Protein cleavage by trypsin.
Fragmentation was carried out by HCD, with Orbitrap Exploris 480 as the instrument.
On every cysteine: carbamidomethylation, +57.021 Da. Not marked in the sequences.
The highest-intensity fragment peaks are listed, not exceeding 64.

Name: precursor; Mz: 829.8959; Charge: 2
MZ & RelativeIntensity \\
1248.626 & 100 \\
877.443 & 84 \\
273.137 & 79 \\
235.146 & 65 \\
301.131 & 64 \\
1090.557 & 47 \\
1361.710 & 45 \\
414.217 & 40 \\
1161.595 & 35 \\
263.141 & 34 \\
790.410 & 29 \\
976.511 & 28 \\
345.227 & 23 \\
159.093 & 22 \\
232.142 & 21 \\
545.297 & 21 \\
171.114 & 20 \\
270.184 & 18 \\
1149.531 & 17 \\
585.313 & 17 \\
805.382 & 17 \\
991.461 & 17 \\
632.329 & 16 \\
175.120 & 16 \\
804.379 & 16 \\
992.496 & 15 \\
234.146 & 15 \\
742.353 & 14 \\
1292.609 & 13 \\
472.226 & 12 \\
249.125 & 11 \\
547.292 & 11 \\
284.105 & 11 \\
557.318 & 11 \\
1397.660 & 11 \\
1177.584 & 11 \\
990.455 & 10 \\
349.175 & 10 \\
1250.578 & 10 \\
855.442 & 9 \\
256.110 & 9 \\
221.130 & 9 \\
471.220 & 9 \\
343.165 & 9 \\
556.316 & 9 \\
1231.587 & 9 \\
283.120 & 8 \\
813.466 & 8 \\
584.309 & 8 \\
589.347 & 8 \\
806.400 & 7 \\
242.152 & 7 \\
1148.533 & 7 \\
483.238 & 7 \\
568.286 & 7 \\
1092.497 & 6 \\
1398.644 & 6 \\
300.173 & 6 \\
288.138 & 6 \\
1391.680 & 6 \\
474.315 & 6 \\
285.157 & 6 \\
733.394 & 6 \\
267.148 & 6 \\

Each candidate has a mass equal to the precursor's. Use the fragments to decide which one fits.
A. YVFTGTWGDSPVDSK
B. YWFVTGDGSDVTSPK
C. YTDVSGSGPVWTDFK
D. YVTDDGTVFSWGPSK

A.

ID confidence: firm
Explained peaks: 235.146 -> a2, 263.141 -> b2, 159.093 -> W immonium, 545.297 -> y5, 632.329 -> y6, 804.379 -> y8, 234.146 -> y2, 1292.609 -> b12-H2O, 990.455 -> y9, 349.175 -> y3, 1148.533 -> y11, 568.286 -> b5